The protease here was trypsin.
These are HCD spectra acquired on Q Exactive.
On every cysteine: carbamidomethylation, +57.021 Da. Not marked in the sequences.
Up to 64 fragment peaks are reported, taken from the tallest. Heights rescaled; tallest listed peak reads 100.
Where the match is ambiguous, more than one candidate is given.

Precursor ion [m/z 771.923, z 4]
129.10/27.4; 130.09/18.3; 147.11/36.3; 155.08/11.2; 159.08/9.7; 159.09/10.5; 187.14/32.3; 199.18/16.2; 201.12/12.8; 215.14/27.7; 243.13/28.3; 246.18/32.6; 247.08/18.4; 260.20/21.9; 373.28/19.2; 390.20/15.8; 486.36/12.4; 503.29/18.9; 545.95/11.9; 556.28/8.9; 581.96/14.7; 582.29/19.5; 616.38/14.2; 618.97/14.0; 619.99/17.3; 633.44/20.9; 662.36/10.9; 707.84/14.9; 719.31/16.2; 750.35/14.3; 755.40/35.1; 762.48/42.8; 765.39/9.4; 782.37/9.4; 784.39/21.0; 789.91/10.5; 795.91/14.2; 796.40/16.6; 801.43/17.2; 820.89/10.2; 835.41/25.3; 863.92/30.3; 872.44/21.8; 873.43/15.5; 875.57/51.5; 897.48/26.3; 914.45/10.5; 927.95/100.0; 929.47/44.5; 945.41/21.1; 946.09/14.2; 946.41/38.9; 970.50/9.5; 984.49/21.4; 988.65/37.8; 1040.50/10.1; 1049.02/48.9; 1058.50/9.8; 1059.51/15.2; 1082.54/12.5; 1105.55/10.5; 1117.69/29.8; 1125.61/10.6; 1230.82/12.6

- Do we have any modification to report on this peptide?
  No.

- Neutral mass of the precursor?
  A neutral mass of 3083.663 Da follows from (m/z − 1.00728) × 4.

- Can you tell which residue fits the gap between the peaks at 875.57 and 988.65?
  Gap: 113.08 | Match: leucine or isoleucine (L/I) | Residue mass: 113.08

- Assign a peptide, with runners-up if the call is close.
  TLEGGRKPLHYAADCGQLEILEFLLLK [99%]

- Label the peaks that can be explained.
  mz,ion
927.95,b17^2+
875.57,y7
1049.02,b19^2+
762.48,y6
988.65,y8
147.11,y1
755.40,b14^2+
187.14,y3^2+
863.92,b16^2+
1117.69,y9
243.13,int(LE)
215.14,b2
129.10,y1-H2O
835.41,b15^2+
260.20,y2
984.49,b18^2+
633.44,y5
373.28,y3
503.29,int(ILEF)
130.09,y1-NH3
390.20,int(LEF)
618.97,b17^3+
486.36,y4
662.36,b12^2+
1105.55,b20^2+
1040.50,b19-NH3^2+

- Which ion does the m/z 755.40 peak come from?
  m/z 755.40 corresponds to b14^2+, i.e. the first 14 residues (TLEGGRKPLHYAAD), charge 2+.

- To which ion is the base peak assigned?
  The peak at m/z 927.95 belongs to b17^2+, i.e. the first 17 residues (TLEGGRKPLHYAADCGQ), charge 2+.

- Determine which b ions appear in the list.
  b2, b12, b14, b15, b16, b17, b18, b19 and b20.